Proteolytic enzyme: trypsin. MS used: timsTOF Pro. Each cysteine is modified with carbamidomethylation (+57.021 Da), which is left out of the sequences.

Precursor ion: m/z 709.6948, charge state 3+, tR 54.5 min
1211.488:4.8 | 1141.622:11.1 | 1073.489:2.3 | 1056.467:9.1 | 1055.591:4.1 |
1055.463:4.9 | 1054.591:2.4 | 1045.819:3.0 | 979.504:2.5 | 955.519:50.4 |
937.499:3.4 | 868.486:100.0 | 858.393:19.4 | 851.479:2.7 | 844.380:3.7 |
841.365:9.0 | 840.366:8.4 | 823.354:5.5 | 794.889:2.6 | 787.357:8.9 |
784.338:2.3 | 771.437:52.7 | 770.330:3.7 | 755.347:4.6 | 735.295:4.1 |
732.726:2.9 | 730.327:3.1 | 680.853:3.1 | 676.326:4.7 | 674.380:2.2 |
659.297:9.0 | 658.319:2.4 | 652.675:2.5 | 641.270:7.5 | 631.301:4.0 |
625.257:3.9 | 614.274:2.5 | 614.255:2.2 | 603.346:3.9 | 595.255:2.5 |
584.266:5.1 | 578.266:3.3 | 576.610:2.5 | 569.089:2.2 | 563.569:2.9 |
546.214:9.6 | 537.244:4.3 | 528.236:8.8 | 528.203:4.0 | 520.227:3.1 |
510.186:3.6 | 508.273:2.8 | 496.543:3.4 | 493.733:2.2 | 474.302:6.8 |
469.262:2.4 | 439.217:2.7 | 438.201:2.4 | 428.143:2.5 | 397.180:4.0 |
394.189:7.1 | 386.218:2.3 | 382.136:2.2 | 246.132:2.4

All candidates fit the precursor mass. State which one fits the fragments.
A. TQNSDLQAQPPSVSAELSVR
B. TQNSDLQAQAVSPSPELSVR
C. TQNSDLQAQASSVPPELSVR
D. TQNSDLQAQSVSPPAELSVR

It's D: TQNSDLQAQSVSPPAELSVR. Compare the matched b and y ions: 8 for A, 7 for B, 7 for C and 14 for D.

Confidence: confident
Annotated peaks: y8 at 868.486, y7 at 771.437, y9 at 955.519, b8 at 858.393, y11 at 1141.622, b5 at 546.214, b10-17 at 1056.467, b6 at 659.297, b8-17 at 841.365, b7 at 787.357, y4 at 474.302, b10-18 at 1055.463, a6 at 631.301, b5-18 at 528.203, y5 at 603.346, b7-17 at 770.330, y9-18 at 937.499, internal PPAEL at 508.273, y10 at 1054.591, y9-18(2+) at 469.262, b10 at 1073.489, y7(2+) at 386.218, y6 at 674.380